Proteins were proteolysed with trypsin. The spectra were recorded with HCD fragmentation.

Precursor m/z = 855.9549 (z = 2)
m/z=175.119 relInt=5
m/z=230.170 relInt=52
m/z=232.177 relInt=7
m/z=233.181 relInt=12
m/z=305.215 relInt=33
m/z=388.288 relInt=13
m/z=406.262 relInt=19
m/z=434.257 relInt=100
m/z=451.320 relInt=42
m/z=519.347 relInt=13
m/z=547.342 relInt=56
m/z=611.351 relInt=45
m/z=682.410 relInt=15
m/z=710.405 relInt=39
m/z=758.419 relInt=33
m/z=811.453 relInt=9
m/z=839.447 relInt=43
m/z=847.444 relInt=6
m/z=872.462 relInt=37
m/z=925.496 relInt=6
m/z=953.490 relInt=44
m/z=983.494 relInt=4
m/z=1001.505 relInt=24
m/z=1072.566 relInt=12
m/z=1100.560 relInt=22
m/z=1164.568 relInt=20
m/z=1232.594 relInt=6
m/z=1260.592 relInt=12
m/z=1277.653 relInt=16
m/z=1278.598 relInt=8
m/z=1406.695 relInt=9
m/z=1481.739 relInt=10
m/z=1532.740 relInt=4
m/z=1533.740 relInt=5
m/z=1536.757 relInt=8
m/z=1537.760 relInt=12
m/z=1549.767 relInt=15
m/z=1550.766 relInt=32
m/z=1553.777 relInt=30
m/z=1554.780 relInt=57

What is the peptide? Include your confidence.
(tmtpro)-ELYENFC(cam)K(tmtpro) - very strong

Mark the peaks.
y1 = 451.320 | y2 = 611.351 | y3 = 758.419 | y4 = 872.462 | y5 = 1001.505 | y6 = 1164.568 | y7 = 1277.653 | b1 = 434.257 | b2 = 547.342 | b3 = 710.405 | b4 = 839.447 | b5 = 953.490 | b6 = 1100.560 | b7 = 1260.592 | y5-H2O = 983.494 | a1 = 406.262 | a2 = 519.347 | a3 = 682.410 | a4 = 811.453 | a5 = 925.496 | a6 = 1072.566 | a7 = 1232.594 | prec-NH3(2+) = 847.444 | cleaved tag = 305.215